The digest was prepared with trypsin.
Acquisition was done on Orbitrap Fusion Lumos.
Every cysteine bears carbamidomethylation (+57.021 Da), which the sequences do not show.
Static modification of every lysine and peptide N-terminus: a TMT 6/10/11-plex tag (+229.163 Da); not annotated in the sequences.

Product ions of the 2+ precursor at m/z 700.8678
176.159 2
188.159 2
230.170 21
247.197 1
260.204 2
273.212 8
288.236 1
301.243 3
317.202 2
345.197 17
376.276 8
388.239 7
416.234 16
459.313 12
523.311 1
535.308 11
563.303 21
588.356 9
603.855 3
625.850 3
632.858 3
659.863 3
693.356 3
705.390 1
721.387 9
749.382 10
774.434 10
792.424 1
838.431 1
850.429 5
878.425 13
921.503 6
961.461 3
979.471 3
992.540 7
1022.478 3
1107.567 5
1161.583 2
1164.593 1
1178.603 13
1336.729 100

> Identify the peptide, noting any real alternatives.
DAFWEM[+15.9949]K, probability 0.99

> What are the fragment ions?
230.170 = intact tag, 317.202 = a1, 345.197 = b1, 376.276 = y1, 388.239 = a2, 416.234 = b2, 459.313 = y2-CH4SO, 523.311 = y2, 535.308 = a3, 563.303 = b3, 588.356 = y3-CH4SO, 721.387 = a4, 749.382 = b4, 774.434 = y4-CH4SO, 838.431 = y4, 850.429 = a5, 878.425 = b5, 921.503 = y5-CH4SO, 961.461 = b6-CH4SO, 992.540 = y6-CH4SO